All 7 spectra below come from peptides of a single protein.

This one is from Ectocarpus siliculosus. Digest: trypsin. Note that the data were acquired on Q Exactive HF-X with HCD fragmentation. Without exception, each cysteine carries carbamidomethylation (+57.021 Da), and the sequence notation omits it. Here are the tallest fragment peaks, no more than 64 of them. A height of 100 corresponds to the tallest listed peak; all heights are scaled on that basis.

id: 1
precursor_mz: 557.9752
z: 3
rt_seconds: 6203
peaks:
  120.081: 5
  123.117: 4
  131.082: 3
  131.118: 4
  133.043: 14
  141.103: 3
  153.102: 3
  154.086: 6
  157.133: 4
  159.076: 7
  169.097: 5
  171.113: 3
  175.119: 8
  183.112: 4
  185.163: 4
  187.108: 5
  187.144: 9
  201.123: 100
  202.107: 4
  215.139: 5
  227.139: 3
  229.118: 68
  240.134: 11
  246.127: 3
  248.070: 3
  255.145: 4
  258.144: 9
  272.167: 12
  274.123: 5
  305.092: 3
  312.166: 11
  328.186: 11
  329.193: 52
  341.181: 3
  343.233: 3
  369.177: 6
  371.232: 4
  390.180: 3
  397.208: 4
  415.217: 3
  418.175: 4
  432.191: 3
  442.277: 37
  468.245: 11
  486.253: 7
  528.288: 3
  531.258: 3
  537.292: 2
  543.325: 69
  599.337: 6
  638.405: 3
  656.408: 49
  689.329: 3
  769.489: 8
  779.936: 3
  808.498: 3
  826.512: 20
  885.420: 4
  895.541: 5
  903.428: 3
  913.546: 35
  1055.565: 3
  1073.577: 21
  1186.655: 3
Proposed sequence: DLVSALCSGLLTIGPR [99%]
Annotated peaks: {"SA-CO internal": 131.082, "imm. C(cam)": 133.043, "SA internal": 159.076, "VS-H2O internal": 169.097, "GL internal": 171.113, "y1": 175.119, "VS internal": 187.108, "LT-CO internal": 187.144, "a2": 201.123, "LT internal": 215.139, "b2": 229.118, "VSA-H2O internal": 240.134, "LC-CO internal": 246.127, "CS internal": 248.070, "y2-NH3": 255.145, "VSA internal": 258.144, "LC internal": 274.123, "CSG internal": 305.092, "y3-NH3": 312.166, "b3": 328.186, "y3": 329.193, "LVSA internal": 371.232, "b4-H2O": 397.208, "b4": 415.217, "LCSG internal": 418.175, "SALC internal": 432.191, "y4": 442.277, "b5-H2O": 468.245, "b5": 486.253, "y10-H2O++": 528.288, "y10++": 537.292, "y5": 543.325, "b6": 599.337, "y6": 656.408, "y7": 769.489, "y8-H2O": 808.498, "y8": 826.512, "b9-H2O": 885.420, "y9-H2O": 895.541, "b9": 903.428, "y9": 913.546, "y10-H2O": 1055.565, "y10": 1073.577, "y11": 1186.655}

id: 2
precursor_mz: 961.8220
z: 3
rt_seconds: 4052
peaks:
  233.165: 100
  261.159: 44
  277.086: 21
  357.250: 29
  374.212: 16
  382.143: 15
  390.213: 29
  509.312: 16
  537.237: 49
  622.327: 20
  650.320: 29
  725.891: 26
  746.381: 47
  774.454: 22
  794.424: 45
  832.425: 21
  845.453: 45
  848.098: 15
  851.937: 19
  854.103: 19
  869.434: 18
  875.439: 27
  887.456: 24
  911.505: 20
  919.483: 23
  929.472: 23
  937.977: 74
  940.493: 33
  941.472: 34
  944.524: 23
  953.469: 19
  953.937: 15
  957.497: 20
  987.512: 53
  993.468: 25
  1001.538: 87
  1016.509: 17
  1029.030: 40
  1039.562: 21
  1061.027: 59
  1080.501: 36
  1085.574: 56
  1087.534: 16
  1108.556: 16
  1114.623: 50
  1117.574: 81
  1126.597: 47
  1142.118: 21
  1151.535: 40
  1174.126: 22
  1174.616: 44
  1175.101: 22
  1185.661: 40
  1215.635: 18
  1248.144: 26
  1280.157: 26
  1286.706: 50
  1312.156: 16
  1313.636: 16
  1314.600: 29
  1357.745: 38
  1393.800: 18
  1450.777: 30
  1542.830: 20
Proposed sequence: FIEM(ox)ILM(ox)VTADHGPAVSGAHNTIVTAR [99%]
Annotated peaks: {"a2": 233.165, "b2": 261.159, "M(ox)IL internal": 374.212, "b4": 537.237, "a5": 622.327, "b5": 650.320, "y15++": 725.891, "y7": 774.454, "y16++": 794.424, "y17++": 851.937, "y18++": 887.456, "y8": 911.505, "y19-NH3++": 929.472, "y19++": 937.977, "p-CH4SO+++": 940.493, "y20++": 987.512, "y21-CH4SO++": 1029.030, "y10": 1039.562, "y21++": 1061.027, "y22-CH4SO++": 1085.574, "y22-H2O++": 1108.556, "y22++": 1117.574, "y11": 1126.597, "y23-CH4SO++": 1142.118, "y23++": 1174.126, "y25-CH4SO++": 1280.157, "y25++": 1312.156, "y15": 1450.777}

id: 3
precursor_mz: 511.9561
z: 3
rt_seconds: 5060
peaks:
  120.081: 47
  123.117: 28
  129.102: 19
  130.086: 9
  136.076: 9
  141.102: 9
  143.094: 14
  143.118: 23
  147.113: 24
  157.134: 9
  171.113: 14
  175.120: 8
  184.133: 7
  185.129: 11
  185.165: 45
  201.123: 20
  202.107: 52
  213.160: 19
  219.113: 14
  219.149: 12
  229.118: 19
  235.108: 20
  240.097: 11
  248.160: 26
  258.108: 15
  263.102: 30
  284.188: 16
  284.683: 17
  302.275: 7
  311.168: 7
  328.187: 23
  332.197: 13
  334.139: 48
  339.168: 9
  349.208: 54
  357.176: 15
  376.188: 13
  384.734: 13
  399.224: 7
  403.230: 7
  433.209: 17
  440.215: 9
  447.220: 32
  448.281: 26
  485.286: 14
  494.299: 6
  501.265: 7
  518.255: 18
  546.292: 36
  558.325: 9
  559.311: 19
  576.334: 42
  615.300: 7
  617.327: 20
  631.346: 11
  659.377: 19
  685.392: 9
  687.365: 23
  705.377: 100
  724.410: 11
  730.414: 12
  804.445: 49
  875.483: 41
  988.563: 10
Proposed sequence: VLDFALAVEQVTTK [99%]
Annotated peaks: {"imm. F": 120.081, "y1-H2O": 129.102, "y1-NH3": 130.086, "AV-CO internal": 143.118, "y1": 147.113, "AL-CO internal": 157.134, "AV internal": 171.113, "AL internal": 185.129, "a2": 185.165, "VT internal": 201.123, "b2": 213.160, "FA internal": 219.113, "LD internal": 229.118, "DF-CO internal": 235.108, "EQ-H2O internal": 240.097, "y2": 248.160, "EQ internal": 258.108, "DF internal": 263.102, "b3": 328.187, "FAL internal": 332.197, "DFA internal": 334.139, "VEQ-H2O internal": 339.168, "y3": 349.208, "VEQ internal": 357.176, "LDF internal": 376.188, "LDFA internal": 447.220, "y4": 448.281, "b5": 546.292, "y5-H2O": 558.325, "y5-NH3": 559.311, "y5": 576.334, "b6": 659.377, "y6-H2O": 687.365, "y6": 705.377, "b7": 730.414, "y7": 804.445, "y8": 875.483, "y9": 988.563}

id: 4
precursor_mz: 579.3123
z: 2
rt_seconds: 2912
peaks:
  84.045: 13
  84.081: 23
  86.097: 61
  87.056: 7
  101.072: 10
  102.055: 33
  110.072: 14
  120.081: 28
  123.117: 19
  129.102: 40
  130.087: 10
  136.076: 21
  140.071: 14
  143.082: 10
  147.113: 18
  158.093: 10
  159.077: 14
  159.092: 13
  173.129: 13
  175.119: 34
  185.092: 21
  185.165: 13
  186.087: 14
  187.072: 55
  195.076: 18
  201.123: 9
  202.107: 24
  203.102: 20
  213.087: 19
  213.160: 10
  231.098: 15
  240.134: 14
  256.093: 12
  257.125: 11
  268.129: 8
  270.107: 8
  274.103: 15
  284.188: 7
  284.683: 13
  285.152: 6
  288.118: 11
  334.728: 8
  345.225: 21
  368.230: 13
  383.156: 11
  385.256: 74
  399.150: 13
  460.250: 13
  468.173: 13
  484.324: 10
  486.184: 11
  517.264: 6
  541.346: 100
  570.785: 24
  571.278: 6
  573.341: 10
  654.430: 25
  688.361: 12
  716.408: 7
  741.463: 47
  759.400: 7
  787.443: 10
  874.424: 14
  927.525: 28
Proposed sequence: ETGESIGVPIR [99%]
Annotated peaks: {"imm. E-H2O": 84.045, "imm. L/I": 86.097, "a1": 102.055, "y1-NH3": 158.093, "TG internal": 159.077, "SI-CO internal": 173.129, "y1": 175.119, "GE internal": 187.072, "SI internal": 201.123, "a2": 203.102, "b2-H2O": 213.087, "b2": 231.098, "GES-H2O internal": 256.093, "b3-H2O": 270.107, "GES internal": 274.103, "b3": 288.118, "y3-NH3": 368.230, "y3": 385.256, "b4-H2O": 399.150, "y4": 484.324, "b5-H2O": 486.184, "y5": 541.346, "y6": 654.430, "y7": 741.463, "y9": 927.525}

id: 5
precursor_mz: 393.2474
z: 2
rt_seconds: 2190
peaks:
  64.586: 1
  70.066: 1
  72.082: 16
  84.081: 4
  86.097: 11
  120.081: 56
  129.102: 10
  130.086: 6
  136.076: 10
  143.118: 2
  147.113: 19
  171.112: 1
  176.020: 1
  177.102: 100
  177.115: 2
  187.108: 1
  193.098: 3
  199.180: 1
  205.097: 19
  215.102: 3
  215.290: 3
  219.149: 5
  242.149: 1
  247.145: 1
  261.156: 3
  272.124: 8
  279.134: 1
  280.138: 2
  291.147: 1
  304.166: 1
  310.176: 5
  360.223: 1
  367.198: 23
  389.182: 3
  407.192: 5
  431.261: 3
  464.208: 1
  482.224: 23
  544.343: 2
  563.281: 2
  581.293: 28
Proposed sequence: AGLLAVNK [99%]
Annotated peaks: {"imm. V": 72.082, "imm. K-NH3": 84.081, "imm. L/I": 86.097, "y1-H2O": 129.102, "y1-NH3": 130.086, "y1": 147.113, "b3": 242.149, "y2": 261.156, "y3": 360.223, "y4": 431.261, "y5": 544.343}
Probable co-eluting peptide: GFVDGYK [z=2] - b2 205.097, b3 304.166, y2 310.176, y3 367.198, y4 482.224, y5 581.293

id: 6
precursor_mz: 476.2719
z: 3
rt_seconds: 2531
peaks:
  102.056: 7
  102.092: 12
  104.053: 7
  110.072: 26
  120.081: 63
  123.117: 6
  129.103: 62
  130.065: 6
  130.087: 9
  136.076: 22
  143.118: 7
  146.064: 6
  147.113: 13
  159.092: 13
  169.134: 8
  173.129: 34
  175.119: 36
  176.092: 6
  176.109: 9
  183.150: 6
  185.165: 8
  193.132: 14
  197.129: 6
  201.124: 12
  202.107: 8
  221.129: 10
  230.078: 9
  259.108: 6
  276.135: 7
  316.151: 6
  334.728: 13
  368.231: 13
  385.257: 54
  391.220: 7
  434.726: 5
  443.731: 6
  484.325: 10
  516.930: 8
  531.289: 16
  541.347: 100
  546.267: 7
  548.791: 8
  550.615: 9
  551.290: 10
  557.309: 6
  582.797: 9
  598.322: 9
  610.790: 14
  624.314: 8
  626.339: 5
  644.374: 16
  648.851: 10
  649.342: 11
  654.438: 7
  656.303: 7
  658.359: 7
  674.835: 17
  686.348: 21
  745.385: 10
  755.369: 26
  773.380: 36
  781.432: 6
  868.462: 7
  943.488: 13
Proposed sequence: IRETGESIGVPIR [99%]
Annotated peaks: {"imm. E": 102.056, "y1": 175.119, "y3++": 193.132, "y3-NH3": 368.231, "y3": 385.257, "b8-H2O++": 434.726, "y4": 484.325, "y5": 541.347, "b5": 557.309, "y12-NH3++": 648.851, "y6": 654.438, "b6": 686.348, "a7": 745.385, "b7-H2O": 755.369, "b7": 773.380, "b8-H2O": 868.462, "b9": 943.488}

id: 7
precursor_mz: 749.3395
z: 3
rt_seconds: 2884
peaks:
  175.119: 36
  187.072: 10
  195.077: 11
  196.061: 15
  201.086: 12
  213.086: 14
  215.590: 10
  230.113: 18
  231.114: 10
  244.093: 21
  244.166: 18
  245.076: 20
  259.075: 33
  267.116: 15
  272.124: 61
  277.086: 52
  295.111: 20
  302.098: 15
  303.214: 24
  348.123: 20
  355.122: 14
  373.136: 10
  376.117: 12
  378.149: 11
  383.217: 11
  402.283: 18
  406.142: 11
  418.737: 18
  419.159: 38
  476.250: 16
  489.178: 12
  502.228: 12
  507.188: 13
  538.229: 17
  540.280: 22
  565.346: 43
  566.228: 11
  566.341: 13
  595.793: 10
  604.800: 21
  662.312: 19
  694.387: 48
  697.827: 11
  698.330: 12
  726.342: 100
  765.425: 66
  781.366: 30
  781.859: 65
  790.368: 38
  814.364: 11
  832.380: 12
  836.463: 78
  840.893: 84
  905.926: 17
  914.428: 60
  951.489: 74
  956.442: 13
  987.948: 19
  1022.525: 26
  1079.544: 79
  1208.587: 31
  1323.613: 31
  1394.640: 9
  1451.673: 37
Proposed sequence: AAEM(ox)FTQGADEGADAAEYVKR [99%]
Annotated peaks: {"y1": 175.119, "AD internal": 187.072, "AE internal": 201.086, "TQ internal": 230.113, "GAD internal": 244.093, "DE internal": 245.076, "EM(ox)-H2O internal": 259.075, "M(ox)F-CO internal": 267.116, "b3": 272.124, "EM(ox) internal": 277.086, "M(ox)F internal": 295.111, "DEG internal": 302.098, "y2": 303.214, "AEM(ox) internal": 348.123, "GADE internal": 373.136, "y6++": 383.217, "y3": 402.283, "y7++": 418.737, "b4": 419.159, "y8++": 476.250, "b5-CH4SO": 502.228, "a5": 538.229, "y10++": 540.280, "y4": 565.346, "b5": 566.228, "y11-H2O++": 595.793, "y11++": 604.800, "y12++": 662.312, "y5": 694.387, "y13++": 697.827, "y13++ isotope": 698.330, "y14++": 726.342, "y6": 765.425, "y15-H2O++": 781.366, "y15-NH3++": 781.859, "y15++": 790.368, "y16-NH3++": 832.380, "y7": 836.463, "y16++": 840.893, "y17++": 914.428, "y8": 951.489, "y18++": 987.948, "y9": 1022.525, "y10": 1079.544, "y11": 1208.587, "y12": 1323.613, "y14": 1451.673}

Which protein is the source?
ATP-citrate synthase (Esi_0175_0014, D7FN48).

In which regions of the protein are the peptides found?
AGLLAVNK (76-83), IRETGESIGVPIR (398-410), ETGESIGVPIR (400-410), FIEMILMVTADHGPAVSGAHNTIVTAR (890-916), DLVSALCSGLLTIGPR (920-935), AAEMFTQGADEGADAAEYVKR (943-963), VLDFALAVEQVTTK (1004-1017).

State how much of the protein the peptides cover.
Coverage: 99 of 1098 residues, 9%.